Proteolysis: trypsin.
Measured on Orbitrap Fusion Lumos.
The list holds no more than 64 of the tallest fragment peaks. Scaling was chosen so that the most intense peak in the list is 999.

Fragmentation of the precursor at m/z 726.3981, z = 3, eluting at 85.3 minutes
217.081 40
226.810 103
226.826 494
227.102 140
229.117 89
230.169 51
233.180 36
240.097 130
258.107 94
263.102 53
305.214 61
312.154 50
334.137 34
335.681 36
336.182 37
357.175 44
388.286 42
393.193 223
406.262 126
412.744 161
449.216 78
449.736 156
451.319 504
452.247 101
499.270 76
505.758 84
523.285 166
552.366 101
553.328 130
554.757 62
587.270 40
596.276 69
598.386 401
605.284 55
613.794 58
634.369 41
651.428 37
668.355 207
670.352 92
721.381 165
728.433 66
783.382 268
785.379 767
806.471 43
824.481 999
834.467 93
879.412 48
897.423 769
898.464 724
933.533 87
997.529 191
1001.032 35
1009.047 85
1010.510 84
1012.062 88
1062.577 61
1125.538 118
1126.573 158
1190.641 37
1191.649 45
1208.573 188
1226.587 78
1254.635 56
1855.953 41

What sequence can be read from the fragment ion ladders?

The precursor's neutral mass is 2176.172 Da, given m/z 726.3981 and charge 3+.

The y series is read from the C-terminus and starts from water plus a proton (19.018):
y1 451.319: +432.301 = K(+304.21)
y2 598.386: +147.067 = F
y4 824.481: +226.095 = a gap that could be E + P
From the last y ion to the whole peptide (MH+): 1352.70 = an unread stretch

b ladder (N-terminus first), start = proton (1.007):
b1 452.247: +451.240 = M(+15.99) with the terminal +304.21
b2 523.285: +71.038 = A
b3 670.352: +147.067 = F
b4 785.379: +115.027 = D
b5 898.464: +113.085 = L/I
b6 997.529: +99.065 = V
b7 1126.573: +129.044 = E
b8 1254.635: +128.062 = Q

b 1254.635 plus y 824.481 differs from the neutral mass plus two protons by 99.07 = V

Partial sequence: [TMTpro]-M[Oxidation]AFDLVEQV[226.095 Da]FK[TMTpro]. L is written for L/I.

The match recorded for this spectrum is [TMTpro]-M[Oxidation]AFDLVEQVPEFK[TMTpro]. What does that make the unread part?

The gap of 226.095 is PE, calculated 226.095.
Its calculated mass is 2176.174 Da, and the precursor gives 2176.172.

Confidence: firm
Peak labels: y1 = 451.32, y2 = 598.39, y4 = 824.48, y4(2+) = 412.74, b1 = 452.25, b2 = 523.29, b3 = 670.35, b4 = 785.38, b5 = 898.46, b6 = 997.53, b7 = 1126.57, b8 = 1254.64, y4-H2O = 806.47, b4-CH4SO = 721.38, b5-CH4SO = 834.47, b6-CH4SO = 933.53, b7-CH4SO = 1062.58, b8-CH4SO = 1190.64, int(PE) = 227.10, int(DL) = 229.12, int(EQ-H2O) = 240.10, int(EQ) = 258.11, int(FD) = 263.10, int(AFD) = 334.14, int(VEQ) = 357.18, whole tag = 305.21, b8-CH4SO iso1 = 1191.65